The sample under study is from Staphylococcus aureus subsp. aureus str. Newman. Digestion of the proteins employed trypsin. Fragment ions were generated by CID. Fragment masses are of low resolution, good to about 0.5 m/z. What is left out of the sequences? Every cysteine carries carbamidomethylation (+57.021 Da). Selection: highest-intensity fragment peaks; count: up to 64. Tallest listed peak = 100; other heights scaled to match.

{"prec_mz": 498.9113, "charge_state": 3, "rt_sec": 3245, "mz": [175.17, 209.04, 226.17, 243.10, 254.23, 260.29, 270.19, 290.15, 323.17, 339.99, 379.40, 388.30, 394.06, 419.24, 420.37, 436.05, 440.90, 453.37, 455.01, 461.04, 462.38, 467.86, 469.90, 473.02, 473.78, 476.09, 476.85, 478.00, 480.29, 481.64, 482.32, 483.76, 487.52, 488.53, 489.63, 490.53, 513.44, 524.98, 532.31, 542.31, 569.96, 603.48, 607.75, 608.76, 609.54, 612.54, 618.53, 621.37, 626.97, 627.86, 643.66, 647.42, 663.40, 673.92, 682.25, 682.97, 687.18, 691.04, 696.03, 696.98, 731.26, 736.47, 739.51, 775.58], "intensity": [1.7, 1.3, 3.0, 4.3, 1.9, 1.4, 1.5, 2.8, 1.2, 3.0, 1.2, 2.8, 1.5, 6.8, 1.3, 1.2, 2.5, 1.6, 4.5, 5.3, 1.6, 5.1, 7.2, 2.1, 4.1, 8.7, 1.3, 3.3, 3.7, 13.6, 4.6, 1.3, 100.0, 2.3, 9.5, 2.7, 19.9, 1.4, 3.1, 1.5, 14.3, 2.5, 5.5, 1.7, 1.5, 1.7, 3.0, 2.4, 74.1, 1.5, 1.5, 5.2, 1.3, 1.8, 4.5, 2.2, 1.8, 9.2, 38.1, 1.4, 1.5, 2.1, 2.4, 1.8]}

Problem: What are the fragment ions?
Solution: 226.17 (b2-NH3), 243.10 (b2), 290.15 (y2), 388.30 (y6^2), 419.24 (y3), 420.37 (y3 M+1), 469.90 (y7^2), 482.32 (b8^2), 513.44 (y8^2), 532.31 (y4), 569.96 (y9^2), 603.48 (b10^2), 626.97 (y10^2), 647.42 (y5), 691.04 (y11^2)

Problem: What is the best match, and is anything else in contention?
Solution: NQNISYKDLEDR (99%)

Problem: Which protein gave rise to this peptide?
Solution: 65 kDa membrane protein (NWMN_1872, A6QIG2), residues 73 to 84.

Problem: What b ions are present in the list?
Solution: b2, b8 and b10.

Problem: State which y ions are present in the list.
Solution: y2, y3, y4, y5, y6, y7, y8, y9, y10 and y11.

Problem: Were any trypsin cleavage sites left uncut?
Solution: Yes, 1: after K7.